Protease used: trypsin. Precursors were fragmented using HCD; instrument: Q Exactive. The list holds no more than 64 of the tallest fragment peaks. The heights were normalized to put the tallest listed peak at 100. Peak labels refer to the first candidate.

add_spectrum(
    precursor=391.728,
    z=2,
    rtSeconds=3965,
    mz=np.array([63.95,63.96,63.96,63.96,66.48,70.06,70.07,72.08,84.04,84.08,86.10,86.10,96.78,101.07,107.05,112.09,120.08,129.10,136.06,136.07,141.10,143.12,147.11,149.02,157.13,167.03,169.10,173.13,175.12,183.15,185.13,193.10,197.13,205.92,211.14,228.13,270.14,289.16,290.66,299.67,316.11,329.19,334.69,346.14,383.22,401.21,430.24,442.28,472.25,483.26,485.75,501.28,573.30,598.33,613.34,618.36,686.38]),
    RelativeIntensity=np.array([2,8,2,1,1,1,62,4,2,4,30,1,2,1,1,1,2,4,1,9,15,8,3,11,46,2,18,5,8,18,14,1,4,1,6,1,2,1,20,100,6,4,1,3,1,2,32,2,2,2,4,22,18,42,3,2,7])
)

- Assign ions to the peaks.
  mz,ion
175.12,y1
329.19,y3
430.24,y4
501.28,y5
598.33,y6
299.67,y6²⁺
185.13,b2
483.26,y5-H2O
290.66,y6-H2O²⁺
157.13,a2
383.22,precursor-NH3²⁺
141.10,int(PA-CO)
169.10,int(PA)
183.15,int(LP-CO)
211.14,int(LP)
270.14,int(PAT)
70.07,Imm-P
86.10,Imm-L/I
112.09,Imm-R-NH3

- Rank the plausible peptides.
  ALPATGPR
Estimated confidence: 98%

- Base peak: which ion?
  m/z 299.67 is labelled y6²⁺, which refers to the last 6 residues (PATGPR), charge 2+.

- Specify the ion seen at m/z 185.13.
  The peak at m/z 185.13 comes from b2, that is, the first 2 residues (AL), charge 1+.